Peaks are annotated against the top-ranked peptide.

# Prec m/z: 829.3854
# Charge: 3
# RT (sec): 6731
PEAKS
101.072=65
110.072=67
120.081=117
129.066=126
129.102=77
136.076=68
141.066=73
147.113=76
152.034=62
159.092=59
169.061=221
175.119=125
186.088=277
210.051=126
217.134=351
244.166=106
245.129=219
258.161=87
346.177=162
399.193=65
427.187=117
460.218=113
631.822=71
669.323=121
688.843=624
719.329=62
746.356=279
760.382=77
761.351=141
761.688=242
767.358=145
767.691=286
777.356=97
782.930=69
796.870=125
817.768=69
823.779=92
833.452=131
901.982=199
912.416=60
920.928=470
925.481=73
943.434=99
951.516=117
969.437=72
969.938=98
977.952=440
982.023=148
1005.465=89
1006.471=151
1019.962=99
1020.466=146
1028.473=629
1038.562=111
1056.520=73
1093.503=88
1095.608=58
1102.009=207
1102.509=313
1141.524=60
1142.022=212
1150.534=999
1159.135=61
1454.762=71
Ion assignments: 175.119 (y1 +R); 631.822 (y12++); 688.843 (y13++ +N); 746.356 (y14++ +D); 920.928 (y16++ +WY); 977.952 (y17++ +N); 1028.473 (y18++ +T); 1102.009 (y19++ +F); 1150.534 (y20++ +P); 767.358 (y20+++); 186.088 (b2 +GQ); 760.382 (y7-NH3); 912.416 (y16-NH3++); 969.437 (y17-NH3++); 1019.962 (y18-NH3++); 1093.503 (y19-NH3++); 1141.524 (y20-H2O++); 1142.022 (y20-NH3++); 169.061 (b2-NH3); 217.134 (int. PF-CO); 245.129 (int. PF); 346.177 (int. PFT); 460.218 (int. PFTN); 101.072 (immonium Q); 120.081 (immonium F); 136.076 (immonium Y); 159.092 (immonium W); 767.691 (y20+++ isotope); 969.938 (y17-NH3++ isotope); 1020.466 (y18-NH3++ isotope); 1102.509 (y19++ isotope)
Peptide: GQPFTNWYDNGSNQVAFGRGNR as its M+1 isotope [90%]
Modified residues: none
Intensity explained: 68%
Backbone bonds with an ion: 9 of 21
Precursor neutral mass: 2485.134 Da (M+1 peak)

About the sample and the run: This sample is of Homo sapiens origin. Conditions of this sample: material: stimulated saliva; extract: LysC and trypsin digest; method: nano-LC C18 reversed phase, Q Exactive HF, top12 DDA HCD. For these spectra the fragmentation method was HCD.